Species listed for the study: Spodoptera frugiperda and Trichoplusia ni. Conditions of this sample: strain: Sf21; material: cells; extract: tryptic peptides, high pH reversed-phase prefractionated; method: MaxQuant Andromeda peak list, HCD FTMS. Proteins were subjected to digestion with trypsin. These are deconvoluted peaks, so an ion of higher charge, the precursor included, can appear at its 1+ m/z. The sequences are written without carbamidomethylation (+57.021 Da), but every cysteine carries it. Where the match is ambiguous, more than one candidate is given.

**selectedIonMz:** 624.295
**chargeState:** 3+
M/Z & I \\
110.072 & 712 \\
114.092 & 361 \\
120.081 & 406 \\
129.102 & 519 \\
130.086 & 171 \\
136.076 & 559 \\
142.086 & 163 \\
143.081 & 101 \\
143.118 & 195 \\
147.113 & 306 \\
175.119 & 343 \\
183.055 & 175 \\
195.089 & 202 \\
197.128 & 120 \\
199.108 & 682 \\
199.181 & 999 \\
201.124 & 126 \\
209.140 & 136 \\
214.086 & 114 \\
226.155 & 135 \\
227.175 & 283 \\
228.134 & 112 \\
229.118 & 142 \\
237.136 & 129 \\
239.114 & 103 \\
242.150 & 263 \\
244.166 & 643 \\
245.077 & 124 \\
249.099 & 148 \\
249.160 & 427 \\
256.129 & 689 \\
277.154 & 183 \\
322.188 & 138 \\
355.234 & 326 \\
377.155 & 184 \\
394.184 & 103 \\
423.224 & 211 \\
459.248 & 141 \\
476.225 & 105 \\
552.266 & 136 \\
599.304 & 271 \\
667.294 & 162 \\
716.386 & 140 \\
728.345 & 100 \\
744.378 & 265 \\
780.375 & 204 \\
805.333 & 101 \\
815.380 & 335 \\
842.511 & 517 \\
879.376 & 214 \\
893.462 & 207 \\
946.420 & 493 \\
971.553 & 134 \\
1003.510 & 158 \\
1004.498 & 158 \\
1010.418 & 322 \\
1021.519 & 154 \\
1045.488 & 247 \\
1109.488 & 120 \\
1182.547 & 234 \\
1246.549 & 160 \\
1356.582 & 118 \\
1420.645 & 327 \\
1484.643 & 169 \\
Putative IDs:
#1 [Formyl]-IGGIQQHVMSEGM[Oxidation]HFR: 85%
Elemental formula: C79H123N25O24S2; Share of listed intensity explained: 41%; Observed mass: 1869.863 Da; Residues the ladder does not order: I4-Q6, S10-M13
Ions assigned: Imm-H at 110.072, a_1 at 114.092, Imm-F at 120.081, b_1 at 142.086, y_1 at 175.119, b_2 at 199.108, a_3 at 228.134, b_3 at 256.129, y_2 at 322.188, internal QQH at 394.184, y_3 at 459.248, y_5-CH4SO at 599.304, y_6-CH4SO at 728.345, b_7-H2O at 744.378, y_7-CH4SO at 815.380, y_7 at 879.376, y_8-CH4SO at 946.420, y_8 at 1010.418, y_9-CH4SO at 1045.488, y_9 at 1109.488, y_10-CH4SO at 1182.547, y_10 at 1246.549, y_12-H2O at 1484.643